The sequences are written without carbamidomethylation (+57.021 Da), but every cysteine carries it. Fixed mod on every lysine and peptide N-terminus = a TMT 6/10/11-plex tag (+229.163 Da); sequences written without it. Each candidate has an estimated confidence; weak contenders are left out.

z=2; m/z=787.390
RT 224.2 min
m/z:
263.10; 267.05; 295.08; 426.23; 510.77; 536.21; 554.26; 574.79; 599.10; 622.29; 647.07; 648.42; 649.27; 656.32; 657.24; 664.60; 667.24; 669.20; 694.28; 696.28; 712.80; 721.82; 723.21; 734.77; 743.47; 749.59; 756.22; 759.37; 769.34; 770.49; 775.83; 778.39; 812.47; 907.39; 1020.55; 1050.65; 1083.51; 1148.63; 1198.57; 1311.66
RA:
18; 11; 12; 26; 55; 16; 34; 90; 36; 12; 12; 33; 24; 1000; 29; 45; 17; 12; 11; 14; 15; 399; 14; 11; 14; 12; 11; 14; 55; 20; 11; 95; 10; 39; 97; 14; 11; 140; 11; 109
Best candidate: NFTGEEIQYML
Confidence in the match: 99%
PTMs: only the fixed ones | Elemental formula: C68[13C]4H109N14[15N]O22S | Bond coverage: 3 of 10 | Source protein: Ornithine transcarbamylase, mitochondrial (Otc, P00481) | Location: 47-57 | Taxon: Rattus norvegicus | Termini: one end was not made by the enzyme
Assigned peaks:
ion	m/z
b8	1148.63
b9	1311.66
b7	1020.55
y4	554.26
y3	426.23
y2	263.10

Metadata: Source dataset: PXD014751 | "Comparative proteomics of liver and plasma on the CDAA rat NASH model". The sample comes from Rattus norvegicus. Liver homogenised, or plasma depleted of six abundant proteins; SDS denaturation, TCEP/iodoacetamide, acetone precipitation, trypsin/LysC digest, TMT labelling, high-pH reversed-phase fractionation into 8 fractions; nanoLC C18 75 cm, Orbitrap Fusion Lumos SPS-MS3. Sample conditions: strain: Han Wistar (RjHan:WI); time: 12 weeks on diet; diet: CDAA and CSAA animals mixed in one TMT plex. Digestion: trypsin. The measurements used Orbitrap Fusion Lumos as the mass spectrometer and CID for fragmentation. Fragment tolerance: 0.5 m/z.